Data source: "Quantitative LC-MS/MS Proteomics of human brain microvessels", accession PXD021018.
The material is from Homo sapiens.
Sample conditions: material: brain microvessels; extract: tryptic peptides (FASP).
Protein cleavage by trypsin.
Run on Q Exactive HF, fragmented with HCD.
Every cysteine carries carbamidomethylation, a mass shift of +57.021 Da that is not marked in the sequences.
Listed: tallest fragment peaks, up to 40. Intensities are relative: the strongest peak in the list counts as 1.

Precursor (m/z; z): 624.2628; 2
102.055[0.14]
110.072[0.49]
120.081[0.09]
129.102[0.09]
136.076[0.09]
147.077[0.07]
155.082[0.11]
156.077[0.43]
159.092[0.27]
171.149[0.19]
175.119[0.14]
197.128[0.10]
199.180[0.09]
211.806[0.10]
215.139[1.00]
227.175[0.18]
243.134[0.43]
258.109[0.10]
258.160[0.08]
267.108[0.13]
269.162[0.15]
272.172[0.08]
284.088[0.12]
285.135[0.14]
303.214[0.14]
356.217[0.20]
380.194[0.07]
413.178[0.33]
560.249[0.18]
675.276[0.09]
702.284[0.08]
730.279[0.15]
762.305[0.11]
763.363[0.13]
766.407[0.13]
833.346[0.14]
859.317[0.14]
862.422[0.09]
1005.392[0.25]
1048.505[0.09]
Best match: LEGDASDFHEQ
How sure: 99%
Mods: none | Elemental formula: C52H74N14O22 | Calculated mass: 1246.5102 Da | Mass error: +0.7 ppm | Matched intensity: 52% | Protein match: Myosin-11 (MYH11, P35749) | Residues: 1060-1070 | Peptide ends: one end was not made by the enzyme | Order not shown by the fragments: L1-E2, G3-D4, H9-E10
Assigned peaks: 147.08: y1; 413.18: y3; 560.25: y4; 675.28: y5; 762.31: y6; 833.35: y7; 1005.39: y9; 243.13: b2; 258.11: y2-18; 215.14: a2; 267.11: HE internal; 285.14: FH internal; 102.06: Imm-E; 110.07: Imm-H; 120.08: Imm-F